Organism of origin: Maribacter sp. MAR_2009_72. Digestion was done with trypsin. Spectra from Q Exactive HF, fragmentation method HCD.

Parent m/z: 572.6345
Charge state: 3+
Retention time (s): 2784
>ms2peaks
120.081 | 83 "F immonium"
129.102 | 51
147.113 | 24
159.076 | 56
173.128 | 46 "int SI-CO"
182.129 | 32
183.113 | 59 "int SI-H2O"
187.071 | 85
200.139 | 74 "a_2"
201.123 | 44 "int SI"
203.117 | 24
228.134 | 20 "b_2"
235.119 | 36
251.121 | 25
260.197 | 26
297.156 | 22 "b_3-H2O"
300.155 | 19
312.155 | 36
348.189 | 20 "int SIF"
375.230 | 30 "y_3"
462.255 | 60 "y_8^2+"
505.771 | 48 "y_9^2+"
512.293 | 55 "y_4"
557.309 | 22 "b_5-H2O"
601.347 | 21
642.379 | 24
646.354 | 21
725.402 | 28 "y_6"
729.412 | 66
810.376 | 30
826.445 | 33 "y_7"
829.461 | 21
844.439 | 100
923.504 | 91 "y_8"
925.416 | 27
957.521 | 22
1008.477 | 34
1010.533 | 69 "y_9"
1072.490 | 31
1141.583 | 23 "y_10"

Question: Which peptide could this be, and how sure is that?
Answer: {"QVSIFMSPTNVHVTR": 0.99}

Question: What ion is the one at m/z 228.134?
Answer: m/z 228.134, ion b_2, the first 2 residues (QV), charge 1+.

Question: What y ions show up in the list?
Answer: y3, y4, y6, y7, y8, y9 and y10.

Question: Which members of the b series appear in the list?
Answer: b2.